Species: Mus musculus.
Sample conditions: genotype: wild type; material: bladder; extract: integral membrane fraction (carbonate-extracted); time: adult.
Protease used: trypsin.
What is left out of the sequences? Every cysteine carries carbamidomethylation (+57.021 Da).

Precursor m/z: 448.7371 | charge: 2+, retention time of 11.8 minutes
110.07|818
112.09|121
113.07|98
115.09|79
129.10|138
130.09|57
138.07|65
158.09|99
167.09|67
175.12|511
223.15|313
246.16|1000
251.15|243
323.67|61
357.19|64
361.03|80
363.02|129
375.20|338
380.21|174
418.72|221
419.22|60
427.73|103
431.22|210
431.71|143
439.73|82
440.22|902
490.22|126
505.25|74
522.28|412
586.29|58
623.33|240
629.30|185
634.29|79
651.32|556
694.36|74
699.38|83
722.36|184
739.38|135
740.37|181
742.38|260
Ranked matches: {"HLRDEAR": "secure"}
PTMs: none
Calculated mass: 895.4624 Da
Matched intensity: 78%
From protein: Synemin (Synm, Q70IV5)
Organism: Mus musculus
Neutral mass: 895.460 Da
Order not shown by the fragments: none
Marked peaks: 175.12 (y1+), 246.16 (y2+), 375.20 (y3+), 490.22 (y4+), 323.67 (y5++), 380.21 (y6++), 251.15 (b2+), 522.28 (b4+), 651.32 (b5+), 722.36 (b6+), 158.09 (y1-NH3+), 357.19 (y3-H2O+), 629.30 (y5-NH3+), 742.38 (y6-NH3+), 505.25 (b4-NH3+), 634.29 (b5-NH3+), 223.15 (a2+), 623.33 (a5+), 694.36 (a6+), 439.73 (p-H2O++), 440.22 (p-NH3++), 110.07 (Imm-H), 112.09 (Imm-R-NH3)